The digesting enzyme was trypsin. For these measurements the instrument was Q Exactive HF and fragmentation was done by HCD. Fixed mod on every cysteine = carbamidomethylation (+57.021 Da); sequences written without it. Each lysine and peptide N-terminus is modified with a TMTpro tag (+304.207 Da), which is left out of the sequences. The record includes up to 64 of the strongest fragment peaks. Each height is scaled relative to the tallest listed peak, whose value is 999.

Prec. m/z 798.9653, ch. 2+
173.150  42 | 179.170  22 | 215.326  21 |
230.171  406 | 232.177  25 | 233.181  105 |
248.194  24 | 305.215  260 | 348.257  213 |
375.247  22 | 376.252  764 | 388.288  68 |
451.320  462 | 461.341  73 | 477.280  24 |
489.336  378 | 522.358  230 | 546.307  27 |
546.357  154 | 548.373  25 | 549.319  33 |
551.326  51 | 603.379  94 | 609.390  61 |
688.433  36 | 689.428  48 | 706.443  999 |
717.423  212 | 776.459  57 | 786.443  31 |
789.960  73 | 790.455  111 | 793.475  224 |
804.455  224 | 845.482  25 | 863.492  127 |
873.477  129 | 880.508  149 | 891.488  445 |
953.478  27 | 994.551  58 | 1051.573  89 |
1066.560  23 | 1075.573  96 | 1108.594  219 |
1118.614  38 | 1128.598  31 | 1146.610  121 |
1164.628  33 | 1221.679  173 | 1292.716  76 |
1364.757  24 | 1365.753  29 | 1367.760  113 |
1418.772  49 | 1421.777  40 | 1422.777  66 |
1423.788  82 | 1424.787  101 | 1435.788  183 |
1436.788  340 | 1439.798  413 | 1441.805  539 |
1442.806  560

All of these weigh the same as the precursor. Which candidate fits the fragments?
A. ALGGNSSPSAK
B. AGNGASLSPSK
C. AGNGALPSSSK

A - ALGGNSSPSAK. b and y ions that find a matching peak: 19 for A, 4 for B and 4 for C.

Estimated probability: 99%
Ions assigned:
  305.22 cleaved tag
  348.26 a1
  376.25 b1
  451.32 y1
  461.34 a2
  489.34 b2
  522.36 y2
  546.36 b3
  603.38 b4
  609.39 y3
  688.43 y4-H2O
  689.43 a5
  706.44 y4
  717.42 b5
  776.46 a6
  786.44 b6-H2O
  789.96 parent-H2O++
  790.46 parent-NH3++
  793.48 y5
  804.46 b6
  863.49 a7
  873.48 b7-H2O
  880.51 y6
  891.49 b7
  994.55 y7
  1051.57 y8
  1075.57 b9
  1108.59 y9
  1118.61 a10
  1128.60 b10-H2O
  1146.61 b10
  1221.68 y10